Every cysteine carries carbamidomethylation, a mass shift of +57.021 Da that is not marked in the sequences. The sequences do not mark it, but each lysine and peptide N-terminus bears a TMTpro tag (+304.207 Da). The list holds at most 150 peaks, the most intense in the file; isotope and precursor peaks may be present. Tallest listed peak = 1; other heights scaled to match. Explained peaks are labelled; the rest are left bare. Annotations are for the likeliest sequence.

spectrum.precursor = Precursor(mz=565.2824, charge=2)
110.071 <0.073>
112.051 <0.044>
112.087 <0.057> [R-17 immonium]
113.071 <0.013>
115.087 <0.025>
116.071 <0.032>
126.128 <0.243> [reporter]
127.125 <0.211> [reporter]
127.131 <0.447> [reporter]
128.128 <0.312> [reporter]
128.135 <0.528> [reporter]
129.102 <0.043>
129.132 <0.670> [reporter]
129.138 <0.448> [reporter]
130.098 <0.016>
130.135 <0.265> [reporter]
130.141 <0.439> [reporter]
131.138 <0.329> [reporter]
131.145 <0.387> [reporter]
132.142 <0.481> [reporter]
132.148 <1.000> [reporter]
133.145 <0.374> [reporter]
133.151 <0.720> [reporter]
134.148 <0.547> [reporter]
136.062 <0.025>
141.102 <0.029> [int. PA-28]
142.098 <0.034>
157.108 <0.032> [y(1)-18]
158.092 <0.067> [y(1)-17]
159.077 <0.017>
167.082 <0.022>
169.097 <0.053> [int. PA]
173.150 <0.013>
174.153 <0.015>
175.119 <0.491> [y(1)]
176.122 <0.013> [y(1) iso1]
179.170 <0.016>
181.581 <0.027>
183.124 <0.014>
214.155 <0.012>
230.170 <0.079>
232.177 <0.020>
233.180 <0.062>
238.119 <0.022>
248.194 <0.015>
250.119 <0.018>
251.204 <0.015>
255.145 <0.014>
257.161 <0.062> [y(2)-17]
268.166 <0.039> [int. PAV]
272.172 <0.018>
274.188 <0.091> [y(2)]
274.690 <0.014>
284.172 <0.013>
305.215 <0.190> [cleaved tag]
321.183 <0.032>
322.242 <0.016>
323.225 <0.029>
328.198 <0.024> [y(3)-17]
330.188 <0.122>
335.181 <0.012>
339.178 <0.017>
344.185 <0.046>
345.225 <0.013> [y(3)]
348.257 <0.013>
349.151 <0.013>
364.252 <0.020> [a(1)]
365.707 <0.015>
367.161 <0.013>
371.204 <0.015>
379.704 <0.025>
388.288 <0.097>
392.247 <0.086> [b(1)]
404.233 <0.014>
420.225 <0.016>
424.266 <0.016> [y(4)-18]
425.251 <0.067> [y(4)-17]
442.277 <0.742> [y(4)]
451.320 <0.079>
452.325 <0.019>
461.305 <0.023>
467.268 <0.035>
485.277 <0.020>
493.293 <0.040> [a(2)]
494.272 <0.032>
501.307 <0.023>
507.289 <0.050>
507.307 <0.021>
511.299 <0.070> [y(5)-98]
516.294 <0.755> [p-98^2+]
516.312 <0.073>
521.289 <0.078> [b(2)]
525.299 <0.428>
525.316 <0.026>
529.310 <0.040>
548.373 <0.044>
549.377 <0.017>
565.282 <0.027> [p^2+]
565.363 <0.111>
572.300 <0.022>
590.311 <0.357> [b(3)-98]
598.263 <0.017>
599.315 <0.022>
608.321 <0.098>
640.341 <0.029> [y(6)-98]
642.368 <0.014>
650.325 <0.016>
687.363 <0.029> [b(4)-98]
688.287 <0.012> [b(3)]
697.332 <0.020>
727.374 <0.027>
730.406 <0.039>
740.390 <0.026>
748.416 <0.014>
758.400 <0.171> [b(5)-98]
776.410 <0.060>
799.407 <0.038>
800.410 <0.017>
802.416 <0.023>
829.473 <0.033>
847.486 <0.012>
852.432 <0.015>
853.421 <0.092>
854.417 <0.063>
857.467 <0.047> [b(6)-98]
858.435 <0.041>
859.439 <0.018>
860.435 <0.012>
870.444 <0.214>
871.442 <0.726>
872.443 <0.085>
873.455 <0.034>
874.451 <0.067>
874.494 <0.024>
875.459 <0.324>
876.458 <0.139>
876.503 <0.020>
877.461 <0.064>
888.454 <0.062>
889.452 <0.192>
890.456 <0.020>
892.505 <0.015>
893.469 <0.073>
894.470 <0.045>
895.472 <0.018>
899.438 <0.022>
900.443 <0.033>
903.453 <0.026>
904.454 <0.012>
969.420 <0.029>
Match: SES[Phospho]PAVR, probability 0.99
Calculated monoisotopic mass: 1128.5501 Da
Error: +0.1 ppm
Intensity explained: 68%
Bonds covered: 6 of 6
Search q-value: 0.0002
Neutral mass: 1128.550 Da
Residues whose order the peaks leave open: none

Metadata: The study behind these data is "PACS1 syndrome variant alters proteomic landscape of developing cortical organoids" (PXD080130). The material is from Homo sapiens. Recorded for this sample: material: cortical organoids. Enzymatic digestion was performed using trypsin. Measured on Orbitrap Fusion Lumos (HCD).